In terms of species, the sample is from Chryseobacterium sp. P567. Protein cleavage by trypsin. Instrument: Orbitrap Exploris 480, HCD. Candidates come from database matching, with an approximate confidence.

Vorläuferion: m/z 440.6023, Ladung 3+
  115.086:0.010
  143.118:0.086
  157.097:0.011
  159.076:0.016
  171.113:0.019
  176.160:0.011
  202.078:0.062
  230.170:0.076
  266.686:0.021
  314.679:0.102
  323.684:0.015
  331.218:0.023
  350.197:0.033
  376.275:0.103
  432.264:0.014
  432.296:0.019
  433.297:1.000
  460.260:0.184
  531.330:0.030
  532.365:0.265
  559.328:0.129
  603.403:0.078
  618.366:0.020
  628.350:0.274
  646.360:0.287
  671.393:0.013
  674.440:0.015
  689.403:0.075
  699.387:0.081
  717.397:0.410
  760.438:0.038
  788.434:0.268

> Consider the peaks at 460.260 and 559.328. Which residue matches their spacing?
Here the gap is 99.068, a match for valine (V) with its residue mass of 99.068.

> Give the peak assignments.
376.28: y1 +K(tmt)
433.30: y2 +G
532.37: y3 +V
266.69: y3^2
603.40: y4 +A
674.44: y5 +A
331.22: b1 +(tmt)-T
460.26: b2 +E
559.33: b3 +V
646.36: b4 +S
717.40: b5 +A
788.43: b6 +A
628.35: b4-H2O
699.39: b5-H2O
432.26: a2
531.33: a3
618.37: a4
689.40: a5
760.44: a6
143.12: internal AV-CO
157.10: internal VG
159.08: internal SA
171.11: internal AV
230.17: intact tag

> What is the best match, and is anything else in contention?
(tmt)-TEVSAAVGK(tmt), 0.99

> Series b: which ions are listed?
b1, b2, b3, b4, b5 and b6.

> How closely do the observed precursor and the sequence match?
A theoretical m/z of 440.6027 puts the error at -0.9 ppm.

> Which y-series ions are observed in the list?
y1, y2, y3, y4 and y5.

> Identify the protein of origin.
Large ribosomal subunit protein uL18 (rplR, A0AAD1DW15, Chryseobacterium indologenes), residues 68 to 76; it is shared, with other genes numbering 1.